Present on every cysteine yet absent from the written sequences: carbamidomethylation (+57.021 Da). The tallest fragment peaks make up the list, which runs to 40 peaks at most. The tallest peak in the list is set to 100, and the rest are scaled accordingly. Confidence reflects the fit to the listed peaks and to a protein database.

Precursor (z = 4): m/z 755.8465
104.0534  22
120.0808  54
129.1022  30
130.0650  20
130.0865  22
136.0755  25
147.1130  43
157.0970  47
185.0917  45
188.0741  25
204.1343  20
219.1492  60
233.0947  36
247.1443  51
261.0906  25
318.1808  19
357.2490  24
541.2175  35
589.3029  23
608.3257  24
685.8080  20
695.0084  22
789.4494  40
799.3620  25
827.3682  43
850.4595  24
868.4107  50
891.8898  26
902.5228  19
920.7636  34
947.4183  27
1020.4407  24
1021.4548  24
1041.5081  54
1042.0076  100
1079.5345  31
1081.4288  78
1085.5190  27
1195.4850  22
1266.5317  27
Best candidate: MEPRAPWIEQEGPEYWDQETRNMK
Estimated probability: 90%
Intensity explained: 31%
Measured neutral mass: 3019.357 Da
Order not shown by the fragments: M1-E2, P3-W7, E9-Q10, G12-E14, Y15-M23
Annotated peaks: 104.0534 immonium M, 129.1022 y1-H2O, 130.0865 y1-NH3, 136.0755 immonium Y, 147.1130 y1, 233.0947 a2, 261.0906 b2, 608.3257 int(PRAPW), 685.8080 y10^2+, 827.3682 y13^2+, 868.4107 b7, 891.8898 y14^2+, 920.7636 y22^3+, 1020.4407 y16^2+

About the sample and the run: Material from Homo sapiens was analysed. Peptide fragmentation: HCD.